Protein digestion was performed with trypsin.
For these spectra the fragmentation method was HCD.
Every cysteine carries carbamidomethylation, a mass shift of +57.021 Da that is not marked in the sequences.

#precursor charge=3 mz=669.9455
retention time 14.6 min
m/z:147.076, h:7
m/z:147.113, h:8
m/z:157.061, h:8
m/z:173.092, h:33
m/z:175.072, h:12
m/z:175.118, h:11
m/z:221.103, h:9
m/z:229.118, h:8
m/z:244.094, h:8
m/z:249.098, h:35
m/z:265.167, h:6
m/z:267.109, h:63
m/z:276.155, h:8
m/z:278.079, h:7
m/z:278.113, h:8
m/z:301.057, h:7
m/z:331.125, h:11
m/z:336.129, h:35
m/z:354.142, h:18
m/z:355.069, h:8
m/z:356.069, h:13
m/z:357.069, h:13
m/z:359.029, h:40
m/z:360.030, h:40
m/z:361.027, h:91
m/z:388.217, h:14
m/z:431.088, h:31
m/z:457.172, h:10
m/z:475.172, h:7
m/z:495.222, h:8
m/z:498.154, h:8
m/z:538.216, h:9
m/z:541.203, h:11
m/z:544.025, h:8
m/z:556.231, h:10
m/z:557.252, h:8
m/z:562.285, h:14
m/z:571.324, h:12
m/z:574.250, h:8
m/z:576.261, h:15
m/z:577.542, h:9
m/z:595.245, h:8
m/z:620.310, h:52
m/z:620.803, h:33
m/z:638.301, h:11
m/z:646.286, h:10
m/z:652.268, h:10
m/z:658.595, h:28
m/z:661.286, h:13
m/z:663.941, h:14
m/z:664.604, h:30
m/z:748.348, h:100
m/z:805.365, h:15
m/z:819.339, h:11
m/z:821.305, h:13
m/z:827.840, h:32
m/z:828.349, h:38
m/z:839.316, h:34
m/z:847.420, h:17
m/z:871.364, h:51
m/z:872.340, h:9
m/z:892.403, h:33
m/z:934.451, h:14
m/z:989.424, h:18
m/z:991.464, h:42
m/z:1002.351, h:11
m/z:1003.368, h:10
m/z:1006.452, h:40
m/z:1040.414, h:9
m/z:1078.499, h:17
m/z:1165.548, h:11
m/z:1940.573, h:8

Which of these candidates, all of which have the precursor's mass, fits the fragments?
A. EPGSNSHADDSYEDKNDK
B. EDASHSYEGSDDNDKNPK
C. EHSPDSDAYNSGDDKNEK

C. Match counts for b and y ions: 3 for A, 1 for B and 11 for C.

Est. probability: 99%
What each peak is: 147.113 (y1), 276.155 (y2), 748.348 (y6), 805.365 (y7), 892.403 (y8), 1006.452 (y9), 827.840 (y15(2+)), 871.364 (y16(2+)), 267.109 (b2), 354.142 (b3), 839.316 (b8), 989.424 (y9-17), 576.261 (y10-18(2+)), 819.339 (y15-17(2+)), 249.098 (b2-18), 336.129 (b3-18), 821.305 (b8-18), 663.941 (p-18(3+)), 828.349 (y15(2+)+i)